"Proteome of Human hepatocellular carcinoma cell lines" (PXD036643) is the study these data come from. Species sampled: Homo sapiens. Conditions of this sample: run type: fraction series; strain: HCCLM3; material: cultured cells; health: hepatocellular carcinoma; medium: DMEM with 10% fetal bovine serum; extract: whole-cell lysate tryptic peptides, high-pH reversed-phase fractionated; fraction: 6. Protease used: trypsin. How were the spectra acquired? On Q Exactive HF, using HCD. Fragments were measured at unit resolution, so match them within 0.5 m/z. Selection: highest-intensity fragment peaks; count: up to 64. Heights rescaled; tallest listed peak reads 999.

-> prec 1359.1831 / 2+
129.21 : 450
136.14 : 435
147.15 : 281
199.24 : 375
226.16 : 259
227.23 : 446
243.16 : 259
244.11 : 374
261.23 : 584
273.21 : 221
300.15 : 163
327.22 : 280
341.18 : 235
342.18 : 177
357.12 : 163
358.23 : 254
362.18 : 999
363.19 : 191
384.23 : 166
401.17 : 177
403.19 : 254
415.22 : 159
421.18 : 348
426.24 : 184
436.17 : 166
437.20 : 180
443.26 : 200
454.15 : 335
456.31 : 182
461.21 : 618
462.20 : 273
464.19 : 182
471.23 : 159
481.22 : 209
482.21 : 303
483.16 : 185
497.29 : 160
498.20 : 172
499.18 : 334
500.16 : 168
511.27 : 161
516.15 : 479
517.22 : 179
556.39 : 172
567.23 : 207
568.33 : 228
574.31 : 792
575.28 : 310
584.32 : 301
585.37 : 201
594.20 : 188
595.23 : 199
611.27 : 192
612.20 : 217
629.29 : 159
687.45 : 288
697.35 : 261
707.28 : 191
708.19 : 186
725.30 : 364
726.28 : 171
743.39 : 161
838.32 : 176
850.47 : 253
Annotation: 147.15 is y1 +K, 261.23 is y2 +N, 362.18 is y3 +T, 461.21 is y4 +V, 574.31 is y5 +L, 687.45 is y6 +I, 850.47 is y7 +Y, 227.23 is b2 +LL, 499.18 is b5 +TGN, 243.16 is y2-H2O, 443.26 is y4-H2O, 481.22 is b5-H2O, 482.21 is b5-NH3, 725.30 is b7-NH3, 199.24 is a2, 300.15 is a3, 471.23 is a5, 136.14 is imm. Y, 363.19 is y3 iso1, 575.28 is y5 iso1, 726.28 is b7-NH3 iso1
Peptide candidates:
1. LLTGNQDLLDNSYYEQYILVTNK, probability 90%
Precursor mass error: -2.9 ppm
Explained intensity: 45%
Bonds covered: 9 of 22
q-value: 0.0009
Species: Homo sapiens
Measured neutral mass: 2716.352 Da
Residues the ladder does not order: T3-N5, Q6-Q16